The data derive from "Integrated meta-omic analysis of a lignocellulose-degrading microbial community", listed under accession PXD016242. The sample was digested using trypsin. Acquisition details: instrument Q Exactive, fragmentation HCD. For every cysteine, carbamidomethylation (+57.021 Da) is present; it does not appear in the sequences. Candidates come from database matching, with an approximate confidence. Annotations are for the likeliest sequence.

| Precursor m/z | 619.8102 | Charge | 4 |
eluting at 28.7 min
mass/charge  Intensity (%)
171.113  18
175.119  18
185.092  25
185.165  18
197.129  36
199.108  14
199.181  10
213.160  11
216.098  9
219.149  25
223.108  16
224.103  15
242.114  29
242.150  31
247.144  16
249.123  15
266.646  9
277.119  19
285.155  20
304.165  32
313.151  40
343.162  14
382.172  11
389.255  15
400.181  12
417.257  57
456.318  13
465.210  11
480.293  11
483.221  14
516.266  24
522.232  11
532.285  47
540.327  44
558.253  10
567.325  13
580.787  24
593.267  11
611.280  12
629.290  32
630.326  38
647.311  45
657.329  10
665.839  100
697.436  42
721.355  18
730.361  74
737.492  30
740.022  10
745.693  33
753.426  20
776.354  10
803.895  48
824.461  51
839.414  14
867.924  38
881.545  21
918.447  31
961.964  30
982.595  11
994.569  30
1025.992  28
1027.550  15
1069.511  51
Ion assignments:
175.119	y1
417.257	y3
532.285	y4
266.646	y4^2
647.311	y5
918.447	y7
516.266	y8^2
580.787	y9^2
630.326	y10^2
665.839	y11^2
730.361	y12^2
803.895	y13^2
839.414	y14^2
867.924	y15^2
961.964	y17^2
1025.992	y19^2
1069.511	y20^2
745.693	y21^3
242.150	b3
657.329	y11-NH3^2
721.355	y12-H2O^2
171.113	internal AV
185.092	internal PS
197.129	internal VP
216.098	internal SGA
224.103	internal PSG-H2O
242.114	internal PSG
249.123	internal FE-CO
277.119	internal FE
313.151	internal PSGA
400.181	internal PSGAS
Best match: AAVPSGASTGAFEAVELRDN[Deamidated]DKNR - 98%
PTMs: deamidation on N20; Elemental formula: C103H166N32O39; Calculated monoisotopic mass: 2475.1990 Da; Explained intensity: 61%; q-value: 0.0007; Protein's organism: Acetivibrio thermocellus